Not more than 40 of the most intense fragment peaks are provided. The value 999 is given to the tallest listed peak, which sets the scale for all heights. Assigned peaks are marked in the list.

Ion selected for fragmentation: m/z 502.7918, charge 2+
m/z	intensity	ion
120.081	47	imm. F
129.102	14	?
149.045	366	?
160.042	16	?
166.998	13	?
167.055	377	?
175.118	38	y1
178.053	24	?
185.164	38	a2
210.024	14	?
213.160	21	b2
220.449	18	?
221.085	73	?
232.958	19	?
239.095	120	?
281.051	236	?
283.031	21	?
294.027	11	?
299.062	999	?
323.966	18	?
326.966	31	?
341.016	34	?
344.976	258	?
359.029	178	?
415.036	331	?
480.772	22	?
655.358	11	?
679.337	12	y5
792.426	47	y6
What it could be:
* LVLEEFVR | 90%
Modifications: none | Chemical formula: C47H77N11O13 | Theoretical neutral mass: 1003.5702 Da | Error: -1.2 ppm | Intensity explained: 6% | Bonds covered: 3 of 7 | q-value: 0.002 | Observed mass: 1003.569 Da

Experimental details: Digestion: trypsin. These spectra were measured on Orbitrap Fusion. Where isotope peaks gave a fragment's charge, it was converted to its singly charged m/z.